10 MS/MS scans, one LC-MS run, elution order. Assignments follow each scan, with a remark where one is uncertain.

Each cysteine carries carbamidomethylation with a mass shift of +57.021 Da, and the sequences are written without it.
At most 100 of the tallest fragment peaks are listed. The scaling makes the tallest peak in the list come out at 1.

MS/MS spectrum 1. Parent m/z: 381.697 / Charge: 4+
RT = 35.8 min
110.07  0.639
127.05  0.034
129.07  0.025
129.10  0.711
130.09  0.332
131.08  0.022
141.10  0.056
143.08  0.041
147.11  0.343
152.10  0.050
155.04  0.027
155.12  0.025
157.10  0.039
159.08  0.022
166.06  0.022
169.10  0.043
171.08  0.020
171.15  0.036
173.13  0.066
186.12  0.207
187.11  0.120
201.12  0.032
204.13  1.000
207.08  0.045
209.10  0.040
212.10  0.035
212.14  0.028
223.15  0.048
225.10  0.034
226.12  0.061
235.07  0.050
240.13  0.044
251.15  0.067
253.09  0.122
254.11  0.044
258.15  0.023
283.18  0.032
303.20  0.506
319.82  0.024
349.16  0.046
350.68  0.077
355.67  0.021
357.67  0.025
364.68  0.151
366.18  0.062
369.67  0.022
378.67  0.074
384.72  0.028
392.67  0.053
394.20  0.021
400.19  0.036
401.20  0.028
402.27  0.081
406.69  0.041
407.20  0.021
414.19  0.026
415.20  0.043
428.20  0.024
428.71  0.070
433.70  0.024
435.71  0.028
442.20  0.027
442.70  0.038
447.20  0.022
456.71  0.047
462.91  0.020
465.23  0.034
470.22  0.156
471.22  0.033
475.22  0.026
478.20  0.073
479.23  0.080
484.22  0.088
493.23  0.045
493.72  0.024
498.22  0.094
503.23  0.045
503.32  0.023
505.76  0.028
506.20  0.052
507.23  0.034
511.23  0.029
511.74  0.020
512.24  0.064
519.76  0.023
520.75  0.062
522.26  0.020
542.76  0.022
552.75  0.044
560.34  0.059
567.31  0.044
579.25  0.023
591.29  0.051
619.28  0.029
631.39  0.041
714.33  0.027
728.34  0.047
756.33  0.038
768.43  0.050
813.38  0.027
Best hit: M[Oxidation]SGVDHIHAGTVVGK - 99%
Annotation: imm(H) 110.07, internal AG 129.07, y1-H2O+ 129.10, y1-NH3+ 130.09, internal GT-CO 131.08, y1+ 147.11, y3++ 152.10, internal GV 157.10, internal GT 159.08, b2-CH4SO+ 171.08, internal TV-CO 173.13, y2-H2O+ 186.12, y2-NH3+ 187.11, internal TV 201.12, y2+ 204.13, a2+ 207.08, internal HA 209.10, internal HI-CO 223.15, internal DH-CO 225.10, b2+ 235.07, internal GTV-H2O 240.13, internal HI 251.15, internal DH 253.09, internal GTV 258.15, y3+ 303.20, internal DHI 366.18, b7-H2O++ 369.67, b7++ 378.67, y8++ 384.72, y4+ 402.27, b8++ 447.20, internal DHIH 503.23, y5+ 503.32, b10++ 511.23, b11-H2O++ 552.75, y6+ 560.34, y11++ 567.31, b6-CH4SO+ 579.25, b7+ 756.33, y8+ 768.43

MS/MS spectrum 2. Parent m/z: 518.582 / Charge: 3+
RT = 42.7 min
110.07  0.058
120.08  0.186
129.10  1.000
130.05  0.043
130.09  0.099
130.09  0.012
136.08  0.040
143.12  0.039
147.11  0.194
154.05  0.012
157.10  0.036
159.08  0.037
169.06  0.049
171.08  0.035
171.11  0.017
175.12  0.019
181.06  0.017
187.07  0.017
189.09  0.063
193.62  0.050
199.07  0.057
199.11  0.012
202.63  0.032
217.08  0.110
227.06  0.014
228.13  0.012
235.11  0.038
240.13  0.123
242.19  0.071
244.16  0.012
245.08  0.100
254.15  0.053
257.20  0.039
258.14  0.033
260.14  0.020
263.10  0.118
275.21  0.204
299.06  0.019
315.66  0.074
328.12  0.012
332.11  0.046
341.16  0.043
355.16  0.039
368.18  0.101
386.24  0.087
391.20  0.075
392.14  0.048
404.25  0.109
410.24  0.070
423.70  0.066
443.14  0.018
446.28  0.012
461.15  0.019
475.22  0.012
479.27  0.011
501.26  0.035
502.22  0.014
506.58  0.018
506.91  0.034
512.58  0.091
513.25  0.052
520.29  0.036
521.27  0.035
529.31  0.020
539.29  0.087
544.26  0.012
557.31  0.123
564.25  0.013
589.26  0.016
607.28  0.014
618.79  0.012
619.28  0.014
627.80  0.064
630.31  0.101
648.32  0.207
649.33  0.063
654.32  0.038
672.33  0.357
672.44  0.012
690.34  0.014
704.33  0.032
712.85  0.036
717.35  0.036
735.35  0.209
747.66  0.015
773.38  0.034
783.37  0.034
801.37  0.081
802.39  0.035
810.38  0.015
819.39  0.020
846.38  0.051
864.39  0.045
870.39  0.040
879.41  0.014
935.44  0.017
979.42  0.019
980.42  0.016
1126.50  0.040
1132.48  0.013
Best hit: EGLKFDESEDEKK - 99%
Annotation: imm(F) 120.08, y1-H2O+ 129.10, y1-NH3+ 130.09, internal GL-CO 143.12, y1+ 147.11, a2+ 159.08, b2-H2O+ 169.06, internal GL 171.11, b2+ 187.07, internal ES-CO 189.09, y3-H2O++ 193.62, internal ES-H2O 199.07, y3++ 202.63, internal ES 217.08, internal DE-H2O 227.06, internal FD-CO 235.11, internal EK-H2O 240.13, internal LK 242.19, internal DE 245.08, y2-H2O+ 257.20, internal EK 258.14, y4++ 260.14, internal FD 263.10, y2+ 275.21, y5-H2O++ 315.66, internal DES 332.11, y6++ 368.18, y3-H2O+ 386.24, internal KFD 391.20, internal FDE 392.14, y3+ 404.25, b4-H2O+ 410.24, y7-H2O++ 423.70, internal GLKF 446.28, internal DESE 461.15, y4-H2O+ 501.26, parent-H2O+++ 512.58, b5-H2O+ 557.31, y10-H2O++ 618.79, y10-NH3++ 619.28, y10++ 627.80, y5-H2O+ 630.31, y5+ 648.32, b6-H2O+ 672.33, b6+ 690.34, y12++ 712.85, y6+ 735.35, b7-H2O+ 801.37, b7+ 819.39, y7-H2O+ 846.38, y7+ 864.39, y8+ 979.42, y9+ 1126.50, b10-H2O+ 1132.48

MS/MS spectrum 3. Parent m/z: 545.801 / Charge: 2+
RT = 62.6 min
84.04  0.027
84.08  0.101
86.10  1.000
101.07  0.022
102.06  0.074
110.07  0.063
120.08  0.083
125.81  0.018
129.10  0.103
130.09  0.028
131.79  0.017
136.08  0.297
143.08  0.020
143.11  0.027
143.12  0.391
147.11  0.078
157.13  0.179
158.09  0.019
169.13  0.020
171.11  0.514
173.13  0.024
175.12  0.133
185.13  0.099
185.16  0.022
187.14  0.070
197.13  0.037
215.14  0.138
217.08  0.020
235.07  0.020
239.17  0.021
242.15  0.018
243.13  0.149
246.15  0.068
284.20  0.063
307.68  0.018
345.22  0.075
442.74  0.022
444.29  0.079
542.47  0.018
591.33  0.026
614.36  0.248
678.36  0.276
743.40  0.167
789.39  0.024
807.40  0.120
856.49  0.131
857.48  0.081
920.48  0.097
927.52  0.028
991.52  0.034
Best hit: VALESM[Oxidation]VVAR - 99%
Annotation: imm(E-H2O) 84.04, imm(L/I) 86.10, imm(E) 102.06, a2+ 143.12, internal AL-CO 157.13, y1-NH3+ 158.09, b2+ 171.11, y1+ 175.12, internal AL 185.13, internal LE-CO 215.14, internal ES 217.08, internal SM[Oxidation] 235.07, internal LE 243.13, y2+ 246.15, b3+ 284.20, y3+ 345.22, y4+ 444.29, y6-CH4SO+ 614.36, y6+ 678.36, y7-CH4SO+ 743.40, y7-H2O+ 789.39, y7+ 807.40, y8-CH4SO+ 856.49, y8+ 920.48, y9+ 991.52

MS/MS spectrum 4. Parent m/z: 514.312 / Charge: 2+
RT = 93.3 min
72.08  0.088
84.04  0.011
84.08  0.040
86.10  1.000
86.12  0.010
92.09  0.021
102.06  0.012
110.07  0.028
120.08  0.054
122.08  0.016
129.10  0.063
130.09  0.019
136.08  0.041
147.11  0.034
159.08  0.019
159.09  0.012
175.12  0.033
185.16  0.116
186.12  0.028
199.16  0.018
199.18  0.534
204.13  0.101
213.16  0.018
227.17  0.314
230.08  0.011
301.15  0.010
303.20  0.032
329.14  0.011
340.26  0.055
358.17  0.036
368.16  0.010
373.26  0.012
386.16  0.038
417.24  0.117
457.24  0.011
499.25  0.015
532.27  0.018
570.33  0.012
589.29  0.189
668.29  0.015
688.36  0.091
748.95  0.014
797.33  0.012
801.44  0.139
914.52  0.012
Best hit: LLLVGDGGVGK - 80%; else LILVGDGGVGK - 20%
Annotation (top candidate): imm(V) 72.08, imm(K-NH3) 84.08, imm(L/I) 86.10, y1-H2O+ 129.10, y1-NH3+ 130.09, y1+ 147.11, internal LV-CO 185.16, y2-H2O+ 186.12, a2+ 199.18, y2+ 204.13, internal LV 213.16, b2+ 227.17, internal GDG 230.08, y3+ 303.20, internal VGDG 329.14, b3+ 340.26, y5+ 417.24, y6+ 532.27, y7+ 589.29, y8+ 688.36, y9+ 801.44, y10+ 914.52

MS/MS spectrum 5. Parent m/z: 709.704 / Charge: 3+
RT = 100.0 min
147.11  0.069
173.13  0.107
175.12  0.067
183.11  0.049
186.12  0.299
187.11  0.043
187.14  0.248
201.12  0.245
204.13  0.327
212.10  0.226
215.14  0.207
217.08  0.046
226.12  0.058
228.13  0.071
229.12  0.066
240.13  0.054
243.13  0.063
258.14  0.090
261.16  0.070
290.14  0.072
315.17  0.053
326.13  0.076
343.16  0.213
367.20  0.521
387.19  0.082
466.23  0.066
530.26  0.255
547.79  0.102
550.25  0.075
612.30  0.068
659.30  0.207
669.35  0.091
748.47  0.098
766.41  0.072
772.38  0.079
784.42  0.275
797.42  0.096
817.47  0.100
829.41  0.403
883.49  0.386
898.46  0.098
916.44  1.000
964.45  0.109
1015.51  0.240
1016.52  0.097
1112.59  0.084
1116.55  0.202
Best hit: LTGKPEGTVQTVSGLEYYGK - 99%
Annotation: y1+ 147.11, internal TV-CO 173.13, internal TV-H2O 183.11, y2-H2O+ 186.12, y2-NH3+ 187.11, a2+ 187.14, internal TV 201.12, y2+ 204.13, b2+ 215.14, internal VQ 228.13, internal GTV-H2O 240.13, internal LE 243.13, internal GTV 258.14, y3+ 367.20, internal EGTV 387.19, y4+ 530.26, b11-H2O++ 547.79, y5+ 659.30, b14-H2O++ 669.35, b8-H2O+ 766.41, y6+ 772.38, b8+ 784.42, y7+ 829.41, b9+ 883.49, y8+ 916.44, y9+ 1015.51, b11+ 1112.59, y10+ 1116.55

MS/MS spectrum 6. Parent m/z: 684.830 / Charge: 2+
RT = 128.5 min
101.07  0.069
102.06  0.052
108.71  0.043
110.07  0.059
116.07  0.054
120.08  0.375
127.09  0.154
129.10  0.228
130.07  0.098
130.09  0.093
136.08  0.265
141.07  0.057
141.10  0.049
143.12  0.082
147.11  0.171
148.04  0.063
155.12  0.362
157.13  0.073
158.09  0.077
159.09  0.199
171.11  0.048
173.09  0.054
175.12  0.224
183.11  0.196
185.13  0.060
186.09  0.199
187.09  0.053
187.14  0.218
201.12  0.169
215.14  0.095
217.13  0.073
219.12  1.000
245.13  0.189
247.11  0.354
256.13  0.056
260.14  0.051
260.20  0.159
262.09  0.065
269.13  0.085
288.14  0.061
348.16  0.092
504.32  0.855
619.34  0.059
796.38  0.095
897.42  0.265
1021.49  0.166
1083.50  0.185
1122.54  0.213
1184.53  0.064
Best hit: M[Oxidation]VTCEIDPFLK - 99%
Annotation: imm(E) 102.06, imm(F) 120.08, y1-H2O+ 129.10, y1-NH3+ 130.09, y1+ 147.11, b2-CH4SO+ 183.11, internal VT 201.12, internal PF-CO 217.13, a2+ 219.12, internal PF 245.13, b2+ 247.11, y2+ 260.20, internal TC 262.09, b3+ 348.16, y4+ 504.32, y5+ 619.34, y8+ 1021.49, y9+ 1122.54

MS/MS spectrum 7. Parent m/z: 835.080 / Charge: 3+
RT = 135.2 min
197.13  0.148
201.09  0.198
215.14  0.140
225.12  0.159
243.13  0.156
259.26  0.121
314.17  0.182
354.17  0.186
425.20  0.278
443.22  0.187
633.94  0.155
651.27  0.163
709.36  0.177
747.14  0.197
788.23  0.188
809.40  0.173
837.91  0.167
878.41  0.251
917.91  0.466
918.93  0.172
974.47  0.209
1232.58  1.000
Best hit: ELEALICGAEGKPGSIGGLAGECSK - 90%
Annotation: internal EA 201.09, a2+ 215.14, b2-H2O+ 225.12, b2+ 243.13, internal LEA 314.17, b3-H2O+ 354.17, b4-H2O+ 425.20, b4+ 443.22, y6+ 651.27, y15++ 709.36, y17++ 809.40, y18++ 837.91, y9+ 878.41, y19++ 917.91, y20++ 974.47, y13+ 1232.58

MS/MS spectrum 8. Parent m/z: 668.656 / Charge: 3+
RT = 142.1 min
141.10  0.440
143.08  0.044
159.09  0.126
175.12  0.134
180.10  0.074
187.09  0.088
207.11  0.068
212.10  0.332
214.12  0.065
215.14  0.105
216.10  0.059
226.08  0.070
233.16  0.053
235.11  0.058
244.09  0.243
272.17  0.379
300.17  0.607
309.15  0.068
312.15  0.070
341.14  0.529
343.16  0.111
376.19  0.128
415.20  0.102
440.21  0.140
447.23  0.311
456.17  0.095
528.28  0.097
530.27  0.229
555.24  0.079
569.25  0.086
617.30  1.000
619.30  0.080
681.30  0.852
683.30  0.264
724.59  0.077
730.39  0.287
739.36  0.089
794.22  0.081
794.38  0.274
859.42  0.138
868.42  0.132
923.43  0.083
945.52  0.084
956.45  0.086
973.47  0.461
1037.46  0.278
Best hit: IWLDPNEVNEISM[Oxidation]ANSR - 99%
Annotation: imm(W) 159.09, y1+ 175.12, a2+ 272.17, b2+ 300.17, internal PNE 341.14, internal NEV 343.16, y3+ 376.19, internal WLD 415.20, internal LDPN 440.21, y4+ 447.23, internal DPNE 456.17, b4+ 528.28, y5-CH4SO+ 530.27, y6-CH4SO+ 617.30, y6+ 681.30, internal PNEVNE 683.30, y7-CH4SO+ 730.39, y7+ 794.38, y8-CH4SO+ 859.42, b7+ 868.42, y8+ 923.43, y9-CH4SO+ 973.47, y9+ 1037.46

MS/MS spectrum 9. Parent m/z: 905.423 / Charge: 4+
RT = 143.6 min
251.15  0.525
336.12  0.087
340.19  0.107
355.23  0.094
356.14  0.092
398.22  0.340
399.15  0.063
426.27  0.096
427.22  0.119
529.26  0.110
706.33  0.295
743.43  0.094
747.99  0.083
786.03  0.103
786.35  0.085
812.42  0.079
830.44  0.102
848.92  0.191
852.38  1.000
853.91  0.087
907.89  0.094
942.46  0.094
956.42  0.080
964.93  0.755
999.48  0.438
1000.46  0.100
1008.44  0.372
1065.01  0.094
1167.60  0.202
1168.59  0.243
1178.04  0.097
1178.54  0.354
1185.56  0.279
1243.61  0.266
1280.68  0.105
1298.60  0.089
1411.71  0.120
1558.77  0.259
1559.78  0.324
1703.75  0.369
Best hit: ILQASTSEVYGDPEISPQPEEYWGHVNCTGVR - 90%
Annotation: internal YGD 336.12, internal PEI 340.19, b3+ 355.23, internal PEE 356.14, internal GDPE 399.15, b4+ 426.27, internal PEIS 427.22, y6+ 706.33, b8-H2O+ 812.42, b8+ 830.44, y14++ 852.38, y15-NH3++ 907.89, y8+ 942.46, y16-NH3++ 956.42, y16++ 964.93, y9+ 999.48, y17++ 1008.44, y18++ 1065.01, y20++ 1178.04, y10+ 1185.56, y14+ 1703.75

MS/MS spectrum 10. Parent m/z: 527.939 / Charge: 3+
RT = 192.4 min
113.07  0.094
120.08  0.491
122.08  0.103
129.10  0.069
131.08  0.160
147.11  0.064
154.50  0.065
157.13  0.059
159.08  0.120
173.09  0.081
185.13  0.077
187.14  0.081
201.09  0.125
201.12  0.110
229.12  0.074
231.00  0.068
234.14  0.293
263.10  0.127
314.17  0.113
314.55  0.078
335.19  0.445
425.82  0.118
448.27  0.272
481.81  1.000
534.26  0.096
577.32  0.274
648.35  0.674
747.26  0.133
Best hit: GTFDIADTLAEITSK - 99%
Annotation: imm(F) 120.08, y1-H2O+ 129.10, a2+ 131.08, y1+ 147.11, internal IA-CO 157.13, b2+ 159.08, internal AE-CO 173.09, internal IA 185.13, internal AE 201.09, internal DI-CO 201.12, internal DI 229.12, y2+ 234.14, internal FD 263.10, internal LAE 314.17, y3+ 335.19, y4+ 448.27, b5+ 534.26, y5+ 577.32, y6+ 648.35

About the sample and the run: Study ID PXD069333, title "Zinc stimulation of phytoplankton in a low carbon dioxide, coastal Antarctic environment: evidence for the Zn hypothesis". Sample conditions: organism: marine phytoplankton community (marine metagenome); material: seawater particulate biomass on GFF filter; setting: coastal Antarctic surface ocean, shipboard incubation; treatment: iron + zinc. Peptides were produced with trypsin as the protease. Data acquired on Orbitrap Fusion.